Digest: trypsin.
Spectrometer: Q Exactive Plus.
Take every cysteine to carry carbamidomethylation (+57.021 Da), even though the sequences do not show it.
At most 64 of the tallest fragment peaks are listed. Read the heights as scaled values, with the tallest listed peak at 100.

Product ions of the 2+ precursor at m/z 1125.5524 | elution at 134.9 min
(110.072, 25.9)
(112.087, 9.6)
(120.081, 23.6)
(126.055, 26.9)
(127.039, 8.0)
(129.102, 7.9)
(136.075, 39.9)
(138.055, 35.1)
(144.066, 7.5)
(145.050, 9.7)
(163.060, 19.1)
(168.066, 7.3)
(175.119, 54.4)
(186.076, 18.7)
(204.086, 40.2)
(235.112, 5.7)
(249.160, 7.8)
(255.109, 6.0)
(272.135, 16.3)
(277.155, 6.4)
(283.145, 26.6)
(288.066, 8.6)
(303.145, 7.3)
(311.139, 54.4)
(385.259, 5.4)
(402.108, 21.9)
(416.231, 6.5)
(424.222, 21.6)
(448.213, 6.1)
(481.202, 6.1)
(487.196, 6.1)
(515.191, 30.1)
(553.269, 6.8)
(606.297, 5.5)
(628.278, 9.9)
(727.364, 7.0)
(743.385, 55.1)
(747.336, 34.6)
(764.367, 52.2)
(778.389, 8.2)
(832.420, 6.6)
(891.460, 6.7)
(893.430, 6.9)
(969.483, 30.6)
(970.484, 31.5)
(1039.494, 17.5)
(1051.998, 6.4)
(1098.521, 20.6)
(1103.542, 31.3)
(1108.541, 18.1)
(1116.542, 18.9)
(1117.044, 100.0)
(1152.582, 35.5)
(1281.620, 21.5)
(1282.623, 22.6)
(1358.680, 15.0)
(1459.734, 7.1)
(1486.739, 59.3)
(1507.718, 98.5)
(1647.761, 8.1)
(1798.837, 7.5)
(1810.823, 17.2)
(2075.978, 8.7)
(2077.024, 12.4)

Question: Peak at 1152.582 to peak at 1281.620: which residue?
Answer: The residue matching the gap of 129.038 is glutamate (E), residue mass 129.043.

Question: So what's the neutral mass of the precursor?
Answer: 2249.090 Da = 2 × (m/z − 1.00728).

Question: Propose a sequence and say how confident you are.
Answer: FYLYRPEELFQPNTYNR 99%

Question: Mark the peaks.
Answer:
1117.044,precursor-NH3++
1507.718,y(12)
1486.739,b(11)
743.385,b(5)
175.119,y(1)
311.139,b(2)
764.367,y(6)
136.075,imm Y
1152.582,y(9)
747.336,y(6)-NH3
970.484,y(15)++
969.483,b(7)
283.145,a(2)
120.081,imm F
1282.623,y(10) iso1
424.222,b(3)
1281.620,y(10)
1098.521,b(8)
1116.542,precursor-H2O++
1039.494,y(8)
272.135,y(2)-NH3
1358.680,b(10)
112.087,imm R-NH3
2075.978,b(16)
249.160,int YL-CO
553.269,y(4)
832.420,y(13)++
277.155,int YL

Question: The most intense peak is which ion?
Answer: The ion precursor-NH3++ accounts for m/z 1117.044: the whole peptide after loss of ammonia.

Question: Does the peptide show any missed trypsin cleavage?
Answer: None were missed.

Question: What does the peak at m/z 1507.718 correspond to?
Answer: Ion: y(12). m/z: 1507.718. Corresponds to the last 12 residues (PEELFQPNTYNR), charge 1+.